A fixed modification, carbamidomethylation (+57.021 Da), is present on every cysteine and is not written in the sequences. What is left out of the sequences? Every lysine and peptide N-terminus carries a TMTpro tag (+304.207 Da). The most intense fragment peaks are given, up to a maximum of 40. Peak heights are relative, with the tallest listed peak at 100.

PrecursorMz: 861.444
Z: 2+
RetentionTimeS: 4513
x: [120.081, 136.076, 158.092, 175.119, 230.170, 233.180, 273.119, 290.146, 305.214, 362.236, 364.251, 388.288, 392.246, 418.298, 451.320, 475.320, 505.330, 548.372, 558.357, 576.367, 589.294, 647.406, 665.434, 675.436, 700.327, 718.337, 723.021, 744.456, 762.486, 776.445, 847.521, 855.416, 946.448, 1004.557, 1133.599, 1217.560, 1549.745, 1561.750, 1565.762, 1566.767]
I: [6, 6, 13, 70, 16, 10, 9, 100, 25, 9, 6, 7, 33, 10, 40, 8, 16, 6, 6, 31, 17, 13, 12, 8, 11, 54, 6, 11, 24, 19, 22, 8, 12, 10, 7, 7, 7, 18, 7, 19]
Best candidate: SIAAELDELADDR, 99%
Chemical formula: C66[13C]7H121N17[15N]2O28
Intensity explained: 65%
Species: Rattus norvegicus
Observed mass: 1720.873 Da
Order not fixed by the main ion series: L6-D7, L9-D11
Identified fragments: y1-NH3 (158.092); y1 (175.119); y2-NH3 (273.119); y2 (290.146); cleaved tag (305.214); a1 (364.251); b1 (392.246); b2 (505.330); a3 (548.372); b3-H2O (558.357); b3 (576.367); y5 (589.294); b4 (647.406); y6-H2O (700.327); y6 (718.337); b5 (776.445); y8 (946.448); b7 (1004.557); b8 (1133.599); y11 (1217.560)

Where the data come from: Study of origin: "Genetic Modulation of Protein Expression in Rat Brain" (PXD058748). Taxonomy: Rattus norvegicus. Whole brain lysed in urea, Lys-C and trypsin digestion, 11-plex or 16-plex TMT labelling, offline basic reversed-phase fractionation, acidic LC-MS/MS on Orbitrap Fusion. Conditions of this sample: material: whole brain. Proteolytic enzyme: trypsin. The fragmentation method was HCD, and the measurements were made on Orbitrap Fusion.